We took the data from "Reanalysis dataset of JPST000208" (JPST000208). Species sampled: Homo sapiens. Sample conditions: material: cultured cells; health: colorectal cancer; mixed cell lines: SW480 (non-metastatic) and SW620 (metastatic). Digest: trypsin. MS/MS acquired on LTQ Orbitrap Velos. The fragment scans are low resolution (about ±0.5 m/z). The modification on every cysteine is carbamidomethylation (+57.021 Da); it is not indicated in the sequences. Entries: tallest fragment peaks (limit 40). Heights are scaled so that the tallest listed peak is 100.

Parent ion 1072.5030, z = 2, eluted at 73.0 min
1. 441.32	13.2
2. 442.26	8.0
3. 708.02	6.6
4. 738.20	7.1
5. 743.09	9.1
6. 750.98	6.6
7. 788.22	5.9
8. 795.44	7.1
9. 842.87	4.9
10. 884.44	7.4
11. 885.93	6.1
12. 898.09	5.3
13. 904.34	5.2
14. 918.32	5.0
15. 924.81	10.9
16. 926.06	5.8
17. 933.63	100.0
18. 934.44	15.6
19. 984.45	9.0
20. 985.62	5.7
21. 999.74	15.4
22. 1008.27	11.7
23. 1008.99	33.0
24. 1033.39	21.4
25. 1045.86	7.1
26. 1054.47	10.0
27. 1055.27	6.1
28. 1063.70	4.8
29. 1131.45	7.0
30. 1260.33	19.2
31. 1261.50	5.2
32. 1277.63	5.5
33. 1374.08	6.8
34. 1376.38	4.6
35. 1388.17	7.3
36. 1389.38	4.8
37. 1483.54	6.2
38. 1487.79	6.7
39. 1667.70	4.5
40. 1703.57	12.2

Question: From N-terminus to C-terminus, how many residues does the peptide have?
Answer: The peptide is 17 residues long.

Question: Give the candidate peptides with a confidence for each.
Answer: YDGFRESEFEKLSDFFK
Chance of being right: 0.99
Competing matches: nothing close

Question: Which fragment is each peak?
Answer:
y3 441.32
y6-H2O 738.20
y7 884.44
y15-H2O 2+ or y15-NH3 2+ 924.81
y15 2+ 933.63
b8 984.45
b8 isotope 985.62
b16 2+ 999.74
b9 1131.45
b10 1260.33
b10 isotope 1261.50
b12-H2O 1483.54
y12-H2O 1487.79
b14 1703.57

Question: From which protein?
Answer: FACT complex subunit SSRP1 (SSRP1, Q08945), residues 74 to 90.